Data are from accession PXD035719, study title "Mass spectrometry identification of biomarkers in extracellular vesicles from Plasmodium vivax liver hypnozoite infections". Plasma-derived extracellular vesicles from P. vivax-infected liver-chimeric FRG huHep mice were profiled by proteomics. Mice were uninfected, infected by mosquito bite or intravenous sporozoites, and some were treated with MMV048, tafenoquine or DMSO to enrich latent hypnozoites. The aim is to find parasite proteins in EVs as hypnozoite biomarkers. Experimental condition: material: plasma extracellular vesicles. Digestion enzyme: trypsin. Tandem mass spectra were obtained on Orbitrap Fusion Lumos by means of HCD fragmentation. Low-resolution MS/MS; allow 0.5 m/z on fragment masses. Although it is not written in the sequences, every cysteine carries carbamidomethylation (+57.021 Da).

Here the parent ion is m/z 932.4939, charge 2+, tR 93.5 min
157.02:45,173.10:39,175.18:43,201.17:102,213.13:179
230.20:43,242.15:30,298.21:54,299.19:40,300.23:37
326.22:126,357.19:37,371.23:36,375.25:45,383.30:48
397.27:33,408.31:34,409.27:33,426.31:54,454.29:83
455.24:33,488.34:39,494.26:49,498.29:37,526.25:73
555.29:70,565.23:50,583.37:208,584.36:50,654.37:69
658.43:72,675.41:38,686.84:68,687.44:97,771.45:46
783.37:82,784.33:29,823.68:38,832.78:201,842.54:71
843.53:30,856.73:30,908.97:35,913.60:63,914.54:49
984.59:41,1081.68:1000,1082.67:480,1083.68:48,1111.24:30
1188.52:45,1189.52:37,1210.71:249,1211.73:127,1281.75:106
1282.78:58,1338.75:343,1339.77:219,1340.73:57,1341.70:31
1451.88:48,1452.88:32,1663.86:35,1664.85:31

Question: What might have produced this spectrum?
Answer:
#1 AEPDLGAEPAAALGLLAER (confident, 99%)

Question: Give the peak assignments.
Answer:
- a2+, 173.10
- y1+, 175.18
- b2+, 201.17
- b3+, 298.21
- y3-H2O+, 357.19
- y3+, 375.25
- y4+, 488.34
- a5+, 498.29
- b5+, 526.25
- a6+, 555.29
- b6-H2O+, 565.23
- b6+ or y5-H2O+, 583.37
- b7+, 654.37
- y6+, 658.43
- y7+, 771.45
- b8+, 783.37
- b8+ iso1, 784.33
- y17++, 832.78
- y8+, 842.54
- y8+ iso1, 843.53
- y9+, 913.60
- y10+, 984.59
- y11+, 1081.68
- y11+ iso1, 1082.67
- y12+, 1210.71
- y12+ iso1, 1211.73
- y13+, 1281.75
- y13+ iso1, 1282.78
- y14+, 1338.75
- y14+ iso1, 1339.77
- y15+, 1451.88
- y15+ iso1, 1452.88
- y17+, 1663.86
- y17+ iso1, 1664.85

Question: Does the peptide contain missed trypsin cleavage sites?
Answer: The peptide contains none.